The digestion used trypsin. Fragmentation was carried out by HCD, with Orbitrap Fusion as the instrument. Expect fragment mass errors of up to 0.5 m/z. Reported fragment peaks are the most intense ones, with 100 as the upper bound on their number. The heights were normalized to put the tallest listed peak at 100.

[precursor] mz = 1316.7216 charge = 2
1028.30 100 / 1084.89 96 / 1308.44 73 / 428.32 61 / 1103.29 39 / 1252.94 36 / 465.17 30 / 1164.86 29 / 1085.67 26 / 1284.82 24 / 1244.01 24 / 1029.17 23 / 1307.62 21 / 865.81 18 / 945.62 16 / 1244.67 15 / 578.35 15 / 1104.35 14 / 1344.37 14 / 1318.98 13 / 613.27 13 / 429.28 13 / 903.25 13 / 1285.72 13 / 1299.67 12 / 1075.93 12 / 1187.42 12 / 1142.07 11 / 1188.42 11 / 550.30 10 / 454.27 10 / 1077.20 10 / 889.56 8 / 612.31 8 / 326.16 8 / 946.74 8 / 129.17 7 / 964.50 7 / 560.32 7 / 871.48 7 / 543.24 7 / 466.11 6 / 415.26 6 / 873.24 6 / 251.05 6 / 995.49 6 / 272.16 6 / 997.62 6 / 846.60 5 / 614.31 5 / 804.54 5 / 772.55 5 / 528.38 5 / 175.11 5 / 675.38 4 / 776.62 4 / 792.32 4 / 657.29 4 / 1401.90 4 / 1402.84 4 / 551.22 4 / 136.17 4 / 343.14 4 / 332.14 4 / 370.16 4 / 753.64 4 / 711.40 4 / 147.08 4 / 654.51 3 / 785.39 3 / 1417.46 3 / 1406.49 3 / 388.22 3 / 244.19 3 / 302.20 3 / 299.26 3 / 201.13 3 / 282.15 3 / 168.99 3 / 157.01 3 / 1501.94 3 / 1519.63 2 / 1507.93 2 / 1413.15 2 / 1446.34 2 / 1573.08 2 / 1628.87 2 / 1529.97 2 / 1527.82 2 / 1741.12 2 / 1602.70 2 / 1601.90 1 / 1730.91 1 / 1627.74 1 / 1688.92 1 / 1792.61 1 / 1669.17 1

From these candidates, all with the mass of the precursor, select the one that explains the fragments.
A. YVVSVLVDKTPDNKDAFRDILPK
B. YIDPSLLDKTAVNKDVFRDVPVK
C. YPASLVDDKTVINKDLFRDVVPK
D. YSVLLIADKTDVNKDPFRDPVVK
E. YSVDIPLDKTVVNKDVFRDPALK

Best fit: E
For the b and y ions, the match counts are 6 for A, 4 for B, 6 for C, 8 for D and 21 for E.

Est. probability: 99%
Assignments: y18++ 1028.30; y19++ 1084.89; y4+ 428.32; b19++ 1103.29; b4+ 465.17; y11-H2O+ 1284.82; p-H2O++ 1307.62; y15++ 865.81; y8+ 945.62; b5+ 578.35; y4+ isotope 429.28; b21++ 1187.42; y20++ 1142.07; a5+ 550.30; y8+ isotope 946.74; y1-H2O+ 129.17; b5-H2O+ 560.32; y5+ 543.24; b4+ isotope 466.11; b2+ 251.05; y7+ 846.60; b6+ 675.38; b6-H2O+ 657.29; y12+ 1401.90; y12+ isotope 1402.84; b3-H2O+ 332.14; y1+ 147.08; y14+ 1601.90